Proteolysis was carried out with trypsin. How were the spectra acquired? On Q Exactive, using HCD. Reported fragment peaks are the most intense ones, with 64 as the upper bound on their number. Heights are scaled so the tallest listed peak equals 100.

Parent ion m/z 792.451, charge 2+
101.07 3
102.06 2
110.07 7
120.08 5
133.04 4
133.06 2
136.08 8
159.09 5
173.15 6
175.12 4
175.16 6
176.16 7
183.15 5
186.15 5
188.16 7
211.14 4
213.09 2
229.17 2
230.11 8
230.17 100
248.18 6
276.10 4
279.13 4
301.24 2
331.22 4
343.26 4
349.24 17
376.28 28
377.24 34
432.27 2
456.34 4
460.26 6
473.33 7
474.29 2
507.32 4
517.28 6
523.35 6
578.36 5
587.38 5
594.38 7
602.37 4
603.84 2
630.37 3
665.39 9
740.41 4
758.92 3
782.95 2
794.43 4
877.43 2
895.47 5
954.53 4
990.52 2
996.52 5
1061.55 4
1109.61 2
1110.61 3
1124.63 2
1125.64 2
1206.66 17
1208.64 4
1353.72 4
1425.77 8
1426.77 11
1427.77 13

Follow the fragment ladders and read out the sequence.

A neutral mass of 1582.887 Da follows from the precursor at m/z 792.451 with charge 2+.

Reading from the C-terminal end, the y series starts at water plus a proton (19.018):
y1 376.28: +357.26 = K(+229.16)
y2 523.35: +147.07 = F
y3 594.38: +71.03 = A
y 954.53: +360.15 = residues left unassigned
y 1124.63: +170.10 = possibly A + V, or G + L/I (order not shown)
From the last y ion to the intact peptide (MH+): 459.26 = possibly E + T, or M + V, after taking off the terminal +229.16 (order not shown)

b series from the N-terminal end, starting value H+ (1.007):
b1 331.22: +330.21 = T with the terminal +229.16
b2 460.26: +129.04 = E
b3 517.28: +57.02 = G
b4 630.37: +113.09 = L/I
b6 877.43: +247.06 = possibly C(+57.02) + S (order not shown)
b7 990.52: +113.09 = L/I
b8 1061.55: +71.03 = A
(MH+ - H2O) less the final b ion: 504.33 = possibly F + K(+229.16) (order not shown)

That gives [TMT6plex]-TEGL{247.06}LAFK[TMT6plex]; these steps do not settle the rest. Read L as L or I.

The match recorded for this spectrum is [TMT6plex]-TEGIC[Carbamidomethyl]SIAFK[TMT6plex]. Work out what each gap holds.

247.06: C[Carbamidomethyl]S, 247.063 by calculation
Its calculated mass is 1582.879 Da, and the precursor gives 1582.887.

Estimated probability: 0.99
Identified fragments: 102.06 [E immonium], 120.08 [F immonium], 133.04 [C(cam) immonium], 230.17 [whole tag], 331.22 [b1], 376.28 [y1], 432.27 [a2], 460.26 [b2], 517.28 [b3], 523.35 [y2], 594.38 [y3], 602.37 [a4], 630.37 [b4], 877.43 [b6], 954.53 [y6], 990.52 [b7], 1061.55 [b8], 1124.63 [y8], 1125.64 [y8 isotope]